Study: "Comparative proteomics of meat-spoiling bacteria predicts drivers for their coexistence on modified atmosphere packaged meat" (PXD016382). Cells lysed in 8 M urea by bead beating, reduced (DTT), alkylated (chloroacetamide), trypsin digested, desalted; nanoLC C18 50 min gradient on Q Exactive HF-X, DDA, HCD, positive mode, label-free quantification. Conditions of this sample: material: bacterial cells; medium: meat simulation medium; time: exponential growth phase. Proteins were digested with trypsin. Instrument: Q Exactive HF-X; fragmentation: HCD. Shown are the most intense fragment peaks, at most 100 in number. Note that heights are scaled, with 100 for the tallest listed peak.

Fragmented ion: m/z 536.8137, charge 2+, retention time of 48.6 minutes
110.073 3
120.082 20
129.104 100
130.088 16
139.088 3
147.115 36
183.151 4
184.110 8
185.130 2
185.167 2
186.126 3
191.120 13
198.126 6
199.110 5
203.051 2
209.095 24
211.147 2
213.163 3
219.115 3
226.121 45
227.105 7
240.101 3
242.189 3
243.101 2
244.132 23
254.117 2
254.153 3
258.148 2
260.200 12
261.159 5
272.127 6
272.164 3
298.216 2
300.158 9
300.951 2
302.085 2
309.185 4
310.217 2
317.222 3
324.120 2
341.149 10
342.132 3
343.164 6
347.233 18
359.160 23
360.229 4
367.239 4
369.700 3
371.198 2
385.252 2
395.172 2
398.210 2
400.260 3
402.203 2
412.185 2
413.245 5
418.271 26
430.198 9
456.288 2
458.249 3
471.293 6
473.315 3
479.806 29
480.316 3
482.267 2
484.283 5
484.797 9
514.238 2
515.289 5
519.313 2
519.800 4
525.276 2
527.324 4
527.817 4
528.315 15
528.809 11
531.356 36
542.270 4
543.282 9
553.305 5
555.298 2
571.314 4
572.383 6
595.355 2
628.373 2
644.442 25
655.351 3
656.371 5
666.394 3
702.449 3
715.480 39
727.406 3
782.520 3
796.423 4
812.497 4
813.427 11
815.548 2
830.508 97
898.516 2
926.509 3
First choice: M(+15.99)E(-18.01)ALVLTGIK (moderate)
Fragment ions:
147.12 → y(1) +K
260.20 → y(2) +I
317.22 → y(3) +G
418.27 → y(4) +T
531.36 → y(5) +L
542.27 → b(5)
655.35 → b(6) +L
813.43 → b(8) +TG
926.51 → b(9) +I
129.10 → y(1)-H2O
130.09 → y(1)-NH3
242.19 → y(2)-H2O
400.26 → y(4)-H2O
898.52 → a(9)